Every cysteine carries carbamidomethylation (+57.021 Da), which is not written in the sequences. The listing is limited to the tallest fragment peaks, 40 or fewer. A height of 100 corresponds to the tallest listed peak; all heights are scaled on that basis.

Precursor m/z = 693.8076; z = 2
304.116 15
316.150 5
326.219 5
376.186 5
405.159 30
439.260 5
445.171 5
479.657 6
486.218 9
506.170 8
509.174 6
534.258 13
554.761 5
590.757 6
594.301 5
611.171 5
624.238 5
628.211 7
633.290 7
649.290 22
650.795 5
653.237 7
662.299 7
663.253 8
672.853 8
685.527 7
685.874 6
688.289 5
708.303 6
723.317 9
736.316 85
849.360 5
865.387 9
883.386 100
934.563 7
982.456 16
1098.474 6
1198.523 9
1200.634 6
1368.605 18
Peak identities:
y8	883.386
y9 +V	982.456
y11 +TD	1198.523
b4	405.159
b7 +VAS	662.299
y6-NH3	708.303
y8-H2O	865.387
y11-H2O^2	590.757
b5-H2O	486.218
int. TDV	316.150
Proposed peptide: TSTDVASDSYGQR (confidence 90%)
Modified residues: none
Chemical formula: C55H87N17O25
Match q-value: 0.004
Source protein: Ig-like domain-containing protein (A0A8C1UHC2)
Residues the ladder does not order: T1-S2, T3-D4, A6-S7, D8-R13

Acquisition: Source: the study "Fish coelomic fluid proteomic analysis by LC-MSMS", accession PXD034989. Cleavage enzyme: trypsin. The experiment used timsTOF Pro as its mass spectrometer.